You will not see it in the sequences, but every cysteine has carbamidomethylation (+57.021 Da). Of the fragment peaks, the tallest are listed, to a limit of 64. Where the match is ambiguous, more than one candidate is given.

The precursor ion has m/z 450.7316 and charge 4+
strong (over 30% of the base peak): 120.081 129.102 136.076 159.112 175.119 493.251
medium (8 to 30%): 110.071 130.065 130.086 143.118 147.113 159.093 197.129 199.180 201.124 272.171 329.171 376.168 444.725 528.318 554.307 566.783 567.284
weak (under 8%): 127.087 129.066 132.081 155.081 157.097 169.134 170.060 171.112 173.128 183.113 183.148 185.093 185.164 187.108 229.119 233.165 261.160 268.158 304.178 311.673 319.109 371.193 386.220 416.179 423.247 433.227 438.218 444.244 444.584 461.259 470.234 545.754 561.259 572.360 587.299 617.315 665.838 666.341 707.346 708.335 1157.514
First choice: SPVWPTFPFHREGSR
Confidence: 0.99
Mods: none | Formula: C84H118N24O21 | Calculated mass: 1798.8903 Da | Mass error: +3.9 ppm | Backbone bonds with an ion: 8 of 14 | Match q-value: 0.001 | Residues whose order the peaks leave open: S1-P2, V3-W4, H10-S14
Peaks accounted for: 175.119: y1 | 371.193: y6^2 | 444.725: y7^2 | 493.251: y8^2 | 329.171: y8^3 | 566.783: y9^2 | 617.315: y10^2 | 665.838: y11^2 | 185.093: b2 | 470.234: b4 | 567.284: b5 | 587.299: y5-NH3 | 157.097: a2 | 169.134: int PV-CO | 197.129: int PV | 110.071: imm. H | 120.081: imm. F | 159.093: imm. W | 666.341: y11^2+i

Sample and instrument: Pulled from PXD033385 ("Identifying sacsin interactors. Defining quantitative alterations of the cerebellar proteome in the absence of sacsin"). Species in the dataset: Homo sapiens and Mus musculus. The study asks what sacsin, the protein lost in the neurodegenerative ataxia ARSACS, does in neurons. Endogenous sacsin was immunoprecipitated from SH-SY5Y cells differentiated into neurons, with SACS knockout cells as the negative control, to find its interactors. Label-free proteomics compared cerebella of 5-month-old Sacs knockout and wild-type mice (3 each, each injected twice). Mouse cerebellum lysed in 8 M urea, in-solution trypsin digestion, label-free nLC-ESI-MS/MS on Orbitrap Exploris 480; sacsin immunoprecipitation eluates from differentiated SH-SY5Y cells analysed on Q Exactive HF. Experimental condition: strain: C57BL/6; material: cerebellum; genotype: Sacs knockout; extract: whole tissue lysate (8 M urea); method: Orbitrap Exploris 480. The digest was prepared with trypsin. Fragmented using HCD.